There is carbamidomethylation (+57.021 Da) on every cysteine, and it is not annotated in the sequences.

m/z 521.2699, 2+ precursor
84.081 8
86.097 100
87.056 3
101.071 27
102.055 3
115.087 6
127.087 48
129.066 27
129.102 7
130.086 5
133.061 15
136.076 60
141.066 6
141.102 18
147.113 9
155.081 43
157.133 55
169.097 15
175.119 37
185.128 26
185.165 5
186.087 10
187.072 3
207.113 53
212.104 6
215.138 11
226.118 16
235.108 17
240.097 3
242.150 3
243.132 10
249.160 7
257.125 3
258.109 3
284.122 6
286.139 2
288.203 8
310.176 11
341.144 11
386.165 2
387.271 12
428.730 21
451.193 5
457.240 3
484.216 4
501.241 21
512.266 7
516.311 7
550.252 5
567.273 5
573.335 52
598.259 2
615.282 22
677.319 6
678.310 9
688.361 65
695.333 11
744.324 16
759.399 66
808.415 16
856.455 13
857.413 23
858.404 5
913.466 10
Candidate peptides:
1. GAGPADGEVIR (0.99)
Chemical formula: C43H72N14O16; Theoretical neutral mass: 1040.5251 Da; Matched intensity: 57%; Measured neutral mass: 1040.525 Da; Stretches of unproven order: G1-A2
Identified fragments:
y1+ +R 175.119
y2+ +I 288.203
y3+ +V 387.271
y4+ +E 516.311
y5+ +G 573.335
y6+ +D 688.361
y7+ +A 759.399
y8+ +P 856.455
y8++ 428.730
y9+ +G 913.466
y9++ 457.240
b2+ +GA 129.066
b3+ +G 186.087
b6-H2O+ 451.193
a2+ 101.071
parent-H2O++ 512.266
internal GP-CO 127.087
internal PA-CO 141.102
internal GP 155.081
internal PA 169.097
internal AD 187.072
internal AGP 226.118
internal PAD 284.122
internal GEV 286.139
internal GPAD 341.144
imm(L/I) 86.097
imm(E) 102.055

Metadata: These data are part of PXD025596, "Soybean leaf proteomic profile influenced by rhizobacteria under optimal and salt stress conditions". The sample was prepared from Glycine max. Conditions of this sample: material: leaf; setting: growth chamber, vermiculite; time: 28 days after planting. Protein digestion was performed with trypsin. Mass spectrometer used: Q Exactive HF.